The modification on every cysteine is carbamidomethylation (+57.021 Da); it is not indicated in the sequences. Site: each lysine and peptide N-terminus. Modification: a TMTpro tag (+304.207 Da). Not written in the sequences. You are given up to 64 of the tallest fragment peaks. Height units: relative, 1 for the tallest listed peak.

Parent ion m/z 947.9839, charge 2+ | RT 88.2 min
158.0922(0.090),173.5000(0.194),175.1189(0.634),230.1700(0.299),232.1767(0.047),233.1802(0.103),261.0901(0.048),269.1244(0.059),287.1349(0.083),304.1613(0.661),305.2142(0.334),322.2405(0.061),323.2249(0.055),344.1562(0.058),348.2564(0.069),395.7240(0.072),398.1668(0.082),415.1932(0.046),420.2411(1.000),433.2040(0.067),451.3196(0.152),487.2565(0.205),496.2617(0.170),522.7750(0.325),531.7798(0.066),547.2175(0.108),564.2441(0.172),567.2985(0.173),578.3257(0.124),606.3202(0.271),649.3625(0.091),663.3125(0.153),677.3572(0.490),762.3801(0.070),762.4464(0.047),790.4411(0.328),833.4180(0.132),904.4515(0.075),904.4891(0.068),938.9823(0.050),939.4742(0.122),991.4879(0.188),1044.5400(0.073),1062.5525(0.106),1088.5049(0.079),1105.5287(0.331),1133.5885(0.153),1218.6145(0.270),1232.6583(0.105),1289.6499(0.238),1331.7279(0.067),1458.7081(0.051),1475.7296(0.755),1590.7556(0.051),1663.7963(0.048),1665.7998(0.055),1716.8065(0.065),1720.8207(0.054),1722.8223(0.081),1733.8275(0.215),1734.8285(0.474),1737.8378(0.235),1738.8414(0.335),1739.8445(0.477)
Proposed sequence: DWALNSAAVVMEER (confidence 0.99)
Elemental formula: C76[13C]7H132N20[15N]2O26S; Monoisotopic mass: 1893.9579 Da; Share of listed intensity explained: 65%; Bond coverage: 13 of 13; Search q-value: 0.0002
Labelled peaks: y1-NH3 = 158.0922, y1 = 175.1189, internal ME = 261.0901, y2-NH3 = 287.1349, y2 = 304.1613, intact tag = 305.2142, internal NSAA = 344.1562, y3-H2O = 415.1932, b1 = 420.2411, y3 = 433.2040, y4-NH3 = 547.2175, y4 = 564.2441, a2 = 578.3257, b2 = 606.3202, a3 = 649.3625, y5 = 663.3125, b3 = 677.3572, y6 = 762.3801, a4 = 762.4464, b4 = 790.4411, y7 = 833.4180, y8 = 904.4515, b5 = 904.4891, precursor-H2O 2+ = 938.9823, precursor-NH3 2+ = 939.4742, y9 = 991.4879, b7-H2O = 1044.5400, b7 = 1062.5525, y10-NH3 = 1088.5049, y10 = 1105.5287, b8 = 1133.5885, y11 = 1218.6145, b9 = 1232.6583, y12 = 1289.6499, b10 = 1331.7279, y13-NH3 = 1458.7081, y13 = 1475.7296

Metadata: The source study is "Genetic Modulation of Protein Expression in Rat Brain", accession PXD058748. The sample material stems from Rattus norvegicus. The sample: material: whole brain. Enzyme: trypsin. Instrument = Orbitrap Fusion; fragmentation = HCD.